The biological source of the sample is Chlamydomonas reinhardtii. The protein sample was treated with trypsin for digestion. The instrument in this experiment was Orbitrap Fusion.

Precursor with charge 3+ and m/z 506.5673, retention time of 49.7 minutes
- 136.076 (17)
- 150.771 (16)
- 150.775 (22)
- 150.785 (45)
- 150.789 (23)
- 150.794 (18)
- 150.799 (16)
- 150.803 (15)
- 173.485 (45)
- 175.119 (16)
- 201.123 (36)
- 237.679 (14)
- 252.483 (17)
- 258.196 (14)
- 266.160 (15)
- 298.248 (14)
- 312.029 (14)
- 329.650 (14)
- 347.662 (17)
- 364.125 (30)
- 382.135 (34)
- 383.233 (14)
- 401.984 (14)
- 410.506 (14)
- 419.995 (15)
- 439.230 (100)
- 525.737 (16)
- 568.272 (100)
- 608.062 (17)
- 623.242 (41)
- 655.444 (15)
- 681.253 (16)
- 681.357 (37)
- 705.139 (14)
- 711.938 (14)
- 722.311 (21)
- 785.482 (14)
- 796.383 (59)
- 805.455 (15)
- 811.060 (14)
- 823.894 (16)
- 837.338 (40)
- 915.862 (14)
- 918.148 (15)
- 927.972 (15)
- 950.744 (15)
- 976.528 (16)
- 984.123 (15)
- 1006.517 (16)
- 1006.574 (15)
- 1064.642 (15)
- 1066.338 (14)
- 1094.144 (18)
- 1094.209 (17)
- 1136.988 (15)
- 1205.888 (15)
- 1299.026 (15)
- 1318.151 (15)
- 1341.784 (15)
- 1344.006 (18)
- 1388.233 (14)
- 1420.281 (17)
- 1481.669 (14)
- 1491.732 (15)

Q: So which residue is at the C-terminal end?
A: R, that is, arginine.

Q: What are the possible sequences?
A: EHDPSGVDIEYTR (confidence 99%)

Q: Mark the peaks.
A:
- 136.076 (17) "imm. Y"
- 150.771 (16) "n/a"
- 150.775 (22) "n/a"
- 150.785 (45) "n/a"
- 150.789 (23) "n/a"
- 150.794 (18) "n/a"
- 150.799 (16) "n/a"
- 150.803 (15) "n/a"
- 173.485 (45) "n/a"
- 175.119 (16) "y1"
- 201.123 (36) "n/a"
- 237.679 (14) "n/a"
- 252.483 (17) "n/a"
- 258.196 (14) "n/a"
- 266.160 (15) "n/a"
- 298.248 (14) "n/a"
- 312.029 (14) "n/a"
- 329.650 (14) "n/a"
- 347.662 (17) "n/a"
- 364.125 (30) "b3-H2O"
- 382.135 (34) "b3"
- 383.233 (14) "n/a"
- 401.984 (14) "n/a"
- 410.506 (14) "n/a"
- 419.995 (15) "n/a"
- 439.230 (100) "y3"
- 525.737 (16) "n/a"
- 568.272 (100) "y4"
- 608.062 (17) "n/a"
- 623.242 (41) "b6"
- 655.444 (15) "n/a"
- 681.253 (16) "n/a"
- 681.357 (37) "y5"
- 705.139 (14) "n/a"
- 711.938 (14) "n/a"
- 722.311 (21) "b7"
- 785.482 (14) "n/a"
- 796.383 (59) "y6"
- 805.455 (15) "n/a"
- 811.060 (14) "n/a"
- 823.894 (16) "n/a"
- 837.338 (40) "b8"
- 915.862 (14) "n/a"
- 918.148 (15) "n/a"
- 927.972 (15) "n/a"
- 950.744 (15) "n/a"
- 976.528 (16) "n/a"
- 984.123 (15) "n/a"
- 1006.517 (16) "n/a"
- 1006.574 (15) "n/a"
- 1064.642 (15) "n/a"
- 1066.338 (14) "n/a"
- 1094.144 (18) "n/a"
- 1094.209 (17) "n/a"
- 1136.988 (15) "n/a"
- 1205.888 (15) "n/a"
- 1299.026 (15) "n/a"
- 1318.151 (15) "n/a"
- 1341.784 (15) "n/a"
- 1344.006 (18) "n/a"
- 1388.233 (14) "n/a"
- 1420.281 (17) "n/a"
- 1481.669 (14) "n/a"
- 1491.732 (15) "n/a"

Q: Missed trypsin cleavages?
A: It has none.